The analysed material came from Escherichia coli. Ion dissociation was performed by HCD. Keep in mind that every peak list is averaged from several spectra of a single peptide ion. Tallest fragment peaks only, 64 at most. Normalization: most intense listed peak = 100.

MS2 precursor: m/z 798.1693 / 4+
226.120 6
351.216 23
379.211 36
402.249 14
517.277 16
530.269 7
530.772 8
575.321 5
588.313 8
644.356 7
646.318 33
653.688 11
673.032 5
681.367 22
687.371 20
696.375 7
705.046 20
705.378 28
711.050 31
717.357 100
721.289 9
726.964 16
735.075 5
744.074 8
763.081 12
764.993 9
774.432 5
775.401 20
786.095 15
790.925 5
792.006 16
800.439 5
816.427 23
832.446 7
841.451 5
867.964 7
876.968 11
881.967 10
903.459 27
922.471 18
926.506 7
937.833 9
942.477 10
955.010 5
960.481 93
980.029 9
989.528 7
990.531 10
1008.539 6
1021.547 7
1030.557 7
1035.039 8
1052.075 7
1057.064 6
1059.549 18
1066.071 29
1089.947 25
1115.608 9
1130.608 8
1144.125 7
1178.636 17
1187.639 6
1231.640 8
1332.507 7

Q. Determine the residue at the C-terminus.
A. That is arginine (R).

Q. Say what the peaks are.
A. y3 +NLR 402.249, y4 +D 517.277, y5 +E 646.318, y6 +A 717.357, y7 +V 816.427, y8 +S 903.459, y9 +G 960.481, y10 +V 1059.549, y12 +TA 1231.640, y19^2+ 1035.039, y26^3+ 937.833, b4 379.211, b8 774.432, b10 +FS 1008.539, b12 +LG 1178.636, b15^2+ +QHR 800.439, b16^2+ +Y 881.967, b16^3+ 588.313, b18^2+ +PV 980.029, b18^3+ 653.688, b19^2+ +T 1030.557, b19^3+ 687.371, b20^2+ +A 1066.071, b20^3+ 711.050, b21^2+ +V 1115.608, b21^3+ 744.074, b22^2+ +G 1144.125, b22^3+ 763.081, b23^2+ +S 1187.639, y14-H2O^2+ 705.378, b10-H2O 990.531, b19-H2O^2+ 1021.547, b20-H2O^2+ 1057.064, a4 351.216

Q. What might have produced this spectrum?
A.
1. GALHPGLQFSLGQHRYPVTAVGSVAEDNLR	very strong, 99%

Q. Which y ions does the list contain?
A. y3, y4, y5, y6, y7, y8, y9, y10, y12, y19 and y26.

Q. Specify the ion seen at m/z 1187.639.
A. The signal at m/z 1187.639 is annotated b23^2+: the first 23 residues (GALHPGLQFSLGQHRYPVTAVGS), charge 2+.